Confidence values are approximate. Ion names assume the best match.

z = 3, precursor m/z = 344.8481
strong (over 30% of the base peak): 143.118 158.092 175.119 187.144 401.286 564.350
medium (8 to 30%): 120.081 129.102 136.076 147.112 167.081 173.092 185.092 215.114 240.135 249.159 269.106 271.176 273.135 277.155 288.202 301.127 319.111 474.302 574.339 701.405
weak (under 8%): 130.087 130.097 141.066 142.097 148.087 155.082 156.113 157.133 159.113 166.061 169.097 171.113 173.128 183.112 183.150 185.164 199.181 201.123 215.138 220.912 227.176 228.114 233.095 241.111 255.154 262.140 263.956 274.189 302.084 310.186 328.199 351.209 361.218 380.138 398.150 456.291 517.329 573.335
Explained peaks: y1 (175.12) | y2 (288.20) | y3 (401.29) | y4 (564.35) | y5 (701.41) | y5++ (351.21) | y1-NH3 (158.09) | y2-NH3 (271.18) | a2 (173.09) | int EMH-H2O (380.14) | int EMH (398.15) | imm. Y (136.08)
Top hit: AEMHYIIR
Confidence: 0.99
Modified residues: none
Precursor mass error: +0.2 ppm
Share of listed intensity explained: 41%
Backbone bonds with an ion: 5 of 7
Species: Proteus mirabilis
Order not fixed by the main ion series: A1-M3

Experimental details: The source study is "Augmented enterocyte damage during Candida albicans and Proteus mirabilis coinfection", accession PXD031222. The study covers Candida albicans and Proteus mirabilis HI4320. The sample: strain: HI4320; medium: KBM cell culture medium; treatment: none (unconditioned medium); time: 5 h. Proteins were cut into peptides with trypsin. Source instrument: Q Exactive HF.